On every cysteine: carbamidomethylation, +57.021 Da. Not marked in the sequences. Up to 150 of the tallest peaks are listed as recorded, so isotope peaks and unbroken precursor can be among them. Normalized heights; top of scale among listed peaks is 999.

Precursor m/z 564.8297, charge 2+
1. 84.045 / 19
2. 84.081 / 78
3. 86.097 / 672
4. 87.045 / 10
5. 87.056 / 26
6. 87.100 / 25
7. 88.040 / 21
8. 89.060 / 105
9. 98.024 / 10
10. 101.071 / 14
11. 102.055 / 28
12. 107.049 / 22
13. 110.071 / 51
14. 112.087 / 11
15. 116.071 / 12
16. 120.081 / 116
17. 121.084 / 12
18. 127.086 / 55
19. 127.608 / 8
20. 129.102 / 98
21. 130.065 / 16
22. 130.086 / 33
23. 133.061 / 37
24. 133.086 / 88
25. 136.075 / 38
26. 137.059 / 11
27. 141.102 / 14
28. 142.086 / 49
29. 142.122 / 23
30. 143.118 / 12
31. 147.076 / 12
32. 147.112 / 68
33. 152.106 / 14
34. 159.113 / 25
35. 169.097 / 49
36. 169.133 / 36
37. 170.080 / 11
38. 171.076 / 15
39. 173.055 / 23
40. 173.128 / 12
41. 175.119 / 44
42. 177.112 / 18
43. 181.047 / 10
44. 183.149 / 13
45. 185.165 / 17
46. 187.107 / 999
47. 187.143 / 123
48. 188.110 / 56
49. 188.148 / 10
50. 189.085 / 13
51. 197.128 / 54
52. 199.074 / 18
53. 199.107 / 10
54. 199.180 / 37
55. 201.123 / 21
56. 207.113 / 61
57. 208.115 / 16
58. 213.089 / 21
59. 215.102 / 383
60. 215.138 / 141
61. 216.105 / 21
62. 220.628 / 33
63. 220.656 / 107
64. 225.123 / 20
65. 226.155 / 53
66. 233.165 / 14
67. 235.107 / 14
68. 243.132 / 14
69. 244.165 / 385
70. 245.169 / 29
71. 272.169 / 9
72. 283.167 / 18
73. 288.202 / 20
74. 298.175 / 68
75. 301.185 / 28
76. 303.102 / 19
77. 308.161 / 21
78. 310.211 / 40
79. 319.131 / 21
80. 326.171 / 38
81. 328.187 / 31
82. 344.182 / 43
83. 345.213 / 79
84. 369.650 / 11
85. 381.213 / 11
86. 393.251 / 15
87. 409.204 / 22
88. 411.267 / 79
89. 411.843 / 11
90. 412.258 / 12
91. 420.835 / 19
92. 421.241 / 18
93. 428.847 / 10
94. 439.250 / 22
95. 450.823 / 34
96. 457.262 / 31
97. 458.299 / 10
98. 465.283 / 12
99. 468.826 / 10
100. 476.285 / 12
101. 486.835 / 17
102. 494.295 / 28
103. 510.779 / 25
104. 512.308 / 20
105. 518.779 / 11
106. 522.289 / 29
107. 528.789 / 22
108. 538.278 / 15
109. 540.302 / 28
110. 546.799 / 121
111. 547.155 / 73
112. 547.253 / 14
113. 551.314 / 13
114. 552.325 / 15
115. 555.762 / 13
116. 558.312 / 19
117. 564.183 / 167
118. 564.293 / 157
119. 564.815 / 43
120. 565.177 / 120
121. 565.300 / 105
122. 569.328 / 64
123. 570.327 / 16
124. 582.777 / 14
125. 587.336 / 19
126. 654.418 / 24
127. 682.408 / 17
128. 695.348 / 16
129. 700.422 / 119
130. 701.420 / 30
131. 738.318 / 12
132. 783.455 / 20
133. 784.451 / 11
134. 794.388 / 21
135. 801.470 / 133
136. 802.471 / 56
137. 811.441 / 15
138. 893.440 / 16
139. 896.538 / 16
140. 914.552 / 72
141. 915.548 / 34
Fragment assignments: y1 at 147.11, y2 at 244.17, y3 at 345.21, y4 at 458.30, y5 at 587.34, y6 at 700.42, y7 at 801.47, y8 at 914.55, b2 at 215.10, b3 at 328.19, y1-H2O at 129.10, y1-NH3 at 130.09, y2-H2O at 226.16, y5-H2O at 569.33, y6-H2O at 682.41, y7-H2O at 783.46, y8-H2O at 896.54, a1 at 88.04, a2 at 187.11, internal LT-CO at 187.14, internal LT-H2O at 197.13, internal TP at 199.11, internal LT at 215.14, internal IT[+27.9949]-H2O at 225.12, internal IT[+27.9949] at 243.13, internal TIT[+27.9949]-H2O at 326.17, internal TIT[+27.9949] at 344.18, internal LTIT[+27.9949] at 457.26, immonium K-NH3 at 84.08, immonium L/I at 86.10, immonium L/I M+1 at 87.10, a2 M+1 at 188.11, internal LT-CO M+1 at 188.15, b2 M+1 at 216.11, y2 M+1 at 245.17, y5-H2O M+1 at 570.33, y6 M+1 at 701.42, y7 M+1 at 802.47, y8 M+1 at 915.55
Sequence: DVLTIT[+27.9949]LTPK
Estimated confidence: 85%
Precursor mass error: +0.9 ppm | Share of listed intensity explained: 57% | Cleavages seen: 8 of 9 | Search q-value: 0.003 | Precursor neutral mass: 1127.645 Da | Order not fixed by the main ion series: D1-V2

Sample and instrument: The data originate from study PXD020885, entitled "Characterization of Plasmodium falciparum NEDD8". This sample is of Saccharomyces cerevisiae origin. Sample conditions: strain: BY4741; material: anti-HA immunoprecipitate of cell lysate; genotype: rub1 deletion expressing HA-tagged yeast Rub1; treatment: anti-HA immunoprecipitation; medium: YPD; extract: in-gel tryptic digest. Enzyme: trypsin. Note that the data were acquired on Q Exactive HF with HCD fragmentation.